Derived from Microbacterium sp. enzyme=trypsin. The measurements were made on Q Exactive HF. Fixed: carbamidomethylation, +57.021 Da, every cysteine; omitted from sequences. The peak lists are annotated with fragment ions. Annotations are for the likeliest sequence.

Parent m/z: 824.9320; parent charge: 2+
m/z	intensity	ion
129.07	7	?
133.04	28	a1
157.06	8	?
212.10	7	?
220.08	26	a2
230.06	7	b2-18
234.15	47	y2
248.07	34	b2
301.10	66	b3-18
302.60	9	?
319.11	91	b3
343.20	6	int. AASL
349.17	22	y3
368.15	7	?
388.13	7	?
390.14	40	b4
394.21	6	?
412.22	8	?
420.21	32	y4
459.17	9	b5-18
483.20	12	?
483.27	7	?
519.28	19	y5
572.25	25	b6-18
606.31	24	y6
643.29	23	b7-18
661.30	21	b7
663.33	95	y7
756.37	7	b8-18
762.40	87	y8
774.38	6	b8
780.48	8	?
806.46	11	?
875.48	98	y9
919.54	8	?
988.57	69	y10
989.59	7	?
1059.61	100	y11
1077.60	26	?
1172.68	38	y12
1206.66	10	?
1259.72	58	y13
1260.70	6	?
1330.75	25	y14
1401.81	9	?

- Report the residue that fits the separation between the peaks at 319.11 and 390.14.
  gap=71.03; residue=alanine (A); residue mass=71.04

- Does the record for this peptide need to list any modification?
  None to report.

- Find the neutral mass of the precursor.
  1647.849 Da, where the mass equals 2 times (m/z − 1.00728).

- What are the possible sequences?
  #1 CSAASLAILVGSVADSK [firm, 99%]